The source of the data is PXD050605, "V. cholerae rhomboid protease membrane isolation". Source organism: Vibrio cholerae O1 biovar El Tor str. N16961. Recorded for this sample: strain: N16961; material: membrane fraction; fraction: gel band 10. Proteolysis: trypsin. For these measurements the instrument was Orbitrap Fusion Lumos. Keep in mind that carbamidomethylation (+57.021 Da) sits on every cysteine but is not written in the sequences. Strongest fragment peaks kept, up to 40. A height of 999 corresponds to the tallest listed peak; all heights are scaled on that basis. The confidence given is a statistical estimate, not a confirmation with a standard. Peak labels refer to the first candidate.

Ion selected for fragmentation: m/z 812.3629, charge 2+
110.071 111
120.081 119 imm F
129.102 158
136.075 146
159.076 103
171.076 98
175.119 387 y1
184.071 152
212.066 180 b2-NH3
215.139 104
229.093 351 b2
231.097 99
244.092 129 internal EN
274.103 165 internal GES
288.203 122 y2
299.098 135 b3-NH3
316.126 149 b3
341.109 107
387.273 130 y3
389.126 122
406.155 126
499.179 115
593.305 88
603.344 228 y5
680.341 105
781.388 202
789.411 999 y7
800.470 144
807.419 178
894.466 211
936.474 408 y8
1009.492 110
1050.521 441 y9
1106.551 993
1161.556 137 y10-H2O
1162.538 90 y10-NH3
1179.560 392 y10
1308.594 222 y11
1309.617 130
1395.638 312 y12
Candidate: NNSEENFGESEVLR
ID confidence: very high
Monoisotopic mass: 1622.7172 Da; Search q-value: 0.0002; Source protein: Methyl-accepting chemotaxis protein (VC_1859, Q9KQY8)